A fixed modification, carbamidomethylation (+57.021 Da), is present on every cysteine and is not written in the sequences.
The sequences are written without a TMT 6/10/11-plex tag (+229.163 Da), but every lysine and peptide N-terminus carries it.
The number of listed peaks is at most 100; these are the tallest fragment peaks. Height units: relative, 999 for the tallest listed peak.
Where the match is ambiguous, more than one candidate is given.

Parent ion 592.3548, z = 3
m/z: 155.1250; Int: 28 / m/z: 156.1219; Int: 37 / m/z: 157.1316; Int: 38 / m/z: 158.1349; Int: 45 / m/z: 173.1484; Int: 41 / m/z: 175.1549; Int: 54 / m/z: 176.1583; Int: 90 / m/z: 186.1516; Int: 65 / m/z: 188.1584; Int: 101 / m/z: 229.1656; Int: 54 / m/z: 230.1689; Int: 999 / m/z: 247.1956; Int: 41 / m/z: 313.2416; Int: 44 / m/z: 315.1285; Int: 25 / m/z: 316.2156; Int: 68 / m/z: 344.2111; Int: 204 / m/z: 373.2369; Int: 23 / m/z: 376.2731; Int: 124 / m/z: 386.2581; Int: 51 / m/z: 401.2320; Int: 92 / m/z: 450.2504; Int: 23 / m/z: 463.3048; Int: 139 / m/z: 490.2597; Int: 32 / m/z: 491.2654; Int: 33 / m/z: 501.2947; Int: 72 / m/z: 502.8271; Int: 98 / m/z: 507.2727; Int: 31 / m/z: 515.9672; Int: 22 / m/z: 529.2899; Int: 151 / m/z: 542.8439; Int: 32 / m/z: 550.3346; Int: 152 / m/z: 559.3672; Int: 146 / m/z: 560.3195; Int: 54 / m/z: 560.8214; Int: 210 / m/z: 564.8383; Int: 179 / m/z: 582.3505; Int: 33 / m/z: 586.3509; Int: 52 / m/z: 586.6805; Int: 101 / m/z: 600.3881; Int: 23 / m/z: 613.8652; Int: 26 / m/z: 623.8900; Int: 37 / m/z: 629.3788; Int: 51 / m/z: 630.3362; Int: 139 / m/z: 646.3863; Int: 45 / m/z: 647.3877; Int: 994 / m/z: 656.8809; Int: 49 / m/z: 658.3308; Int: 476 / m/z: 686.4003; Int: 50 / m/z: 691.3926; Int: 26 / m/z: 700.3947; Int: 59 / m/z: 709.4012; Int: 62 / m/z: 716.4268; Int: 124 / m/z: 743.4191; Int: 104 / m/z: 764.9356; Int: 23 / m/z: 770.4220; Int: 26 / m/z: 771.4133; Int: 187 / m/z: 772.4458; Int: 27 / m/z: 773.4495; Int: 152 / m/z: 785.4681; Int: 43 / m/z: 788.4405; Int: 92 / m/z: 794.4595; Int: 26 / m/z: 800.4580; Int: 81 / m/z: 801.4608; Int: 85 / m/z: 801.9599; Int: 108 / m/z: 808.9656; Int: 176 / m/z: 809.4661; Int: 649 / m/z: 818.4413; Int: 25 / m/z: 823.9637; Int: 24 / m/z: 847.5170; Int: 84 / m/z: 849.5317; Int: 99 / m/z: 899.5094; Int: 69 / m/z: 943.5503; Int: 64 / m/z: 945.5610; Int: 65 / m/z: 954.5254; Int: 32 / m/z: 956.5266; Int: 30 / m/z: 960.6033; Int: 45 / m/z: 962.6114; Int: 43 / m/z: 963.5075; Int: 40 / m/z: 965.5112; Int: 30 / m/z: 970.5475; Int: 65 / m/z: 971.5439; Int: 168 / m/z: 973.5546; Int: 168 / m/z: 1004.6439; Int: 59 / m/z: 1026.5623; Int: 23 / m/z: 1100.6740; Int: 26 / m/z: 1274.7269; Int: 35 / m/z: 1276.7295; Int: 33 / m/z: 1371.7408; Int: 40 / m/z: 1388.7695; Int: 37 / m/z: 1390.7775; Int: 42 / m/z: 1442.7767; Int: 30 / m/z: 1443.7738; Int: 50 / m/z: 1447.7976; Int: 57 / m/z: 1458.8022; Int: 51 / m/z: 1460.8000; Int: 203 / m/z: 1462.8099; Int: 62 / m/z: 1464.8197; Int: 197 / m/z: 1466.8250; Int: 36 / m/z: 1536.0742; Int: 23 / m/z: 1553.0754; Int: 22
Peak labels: whole tag = 230.1689 | int GQE = 315.1285 | a1 = 316.2156 | b1 = 344.2111 | a2 = 373.2369 | y1 = 376.2731 | b2 = 401.2320 | y2 = 463.3048 | a3 = 501.2947 | y5^2 = 502.8271 | b3 = 529.2899 | y3 = 550.3346 | y6^2 = 559.3672 | b6^2 = 564.8383 | parent-H2O^3 = 586.3509 | parent-NH3^3 = 586.6805 | int EIK = 600.3881 | y7^2 = 623.8900 | y4-H2O = 629.3788 | a4 = 630.3362 | y4 = 647.3877 | b8^2 = 656.8809 | b4 = 658.3308 | b9-H2O^2 = 691.3926 | b9^2 = 700.3947 | y9^2 = 716.4268 | a5 = 743.4191 | b5 = 771.4133 | y5 = 1004.6439
Best candidate: NGQEIKPSSK
Est. probability: 99%
Not ruled out: none found
Modifications: only the fixed ones | Calculated mass: 1774.0557 Da | Matched intensity: 51% | Order not shown by the fragments: none

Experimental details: Protease used: trypsin. The technique used to fragment the peptides was HCD.